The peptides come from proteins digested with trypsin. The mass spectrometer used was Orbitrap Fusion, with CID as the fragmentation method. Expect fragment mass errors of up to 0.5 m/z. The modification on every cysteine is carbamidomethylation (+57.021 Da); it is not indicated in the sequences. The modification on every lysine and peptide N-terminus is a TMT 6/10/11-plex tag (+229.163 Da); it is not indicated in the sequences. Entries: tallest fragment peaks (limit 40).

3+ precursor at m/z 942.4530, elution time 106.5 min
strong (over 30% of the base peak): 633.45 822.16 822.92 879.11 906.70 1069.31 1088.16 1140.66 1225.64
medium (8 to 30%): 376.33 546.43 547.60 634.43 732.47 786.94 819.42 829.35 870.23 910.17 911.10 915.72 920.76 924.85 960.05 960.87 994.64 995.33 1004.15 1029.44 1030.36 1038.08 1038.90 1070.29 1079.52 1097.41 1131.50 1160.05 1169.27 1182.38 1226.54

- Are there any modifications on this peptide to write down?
  No, nothing to report.

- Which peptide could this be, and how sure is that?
  GHVNCPNDCCEAIYSSVSGLK (confident)

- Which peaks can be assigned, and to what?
  376.33: y1
546.43: y3
547.60: y3 13C
633.45: y4
634.43: y4 13C
732.47: y5
786.94: b11++
819.42: y6
822.16: b12++
879.11: b13++
906.70: y7
960.87: b14++
1004.15: b15++
1088.16: b17-H2O++
1097.41: b17++
1131.50: b18-H2O++
1140.66: b18++
1160.05: b19-H2O++
1169.27: b19++
1225.64: b20++

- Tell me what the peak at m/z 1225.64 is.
  The signal at m/z 1225.64 is annotated b20++: the first 20 residues (GHVNCPNDCCEAIYSSVSGL), charge 2+.

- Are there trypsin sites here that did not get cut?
  Zero.

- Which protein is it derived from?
  Zinc finger protein 512B (ZNF512B, Q96KM6), residues 748 to 768.

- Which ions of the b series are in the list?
  b11, b12, b13, b14, b15, b17, b18, b19 and b20.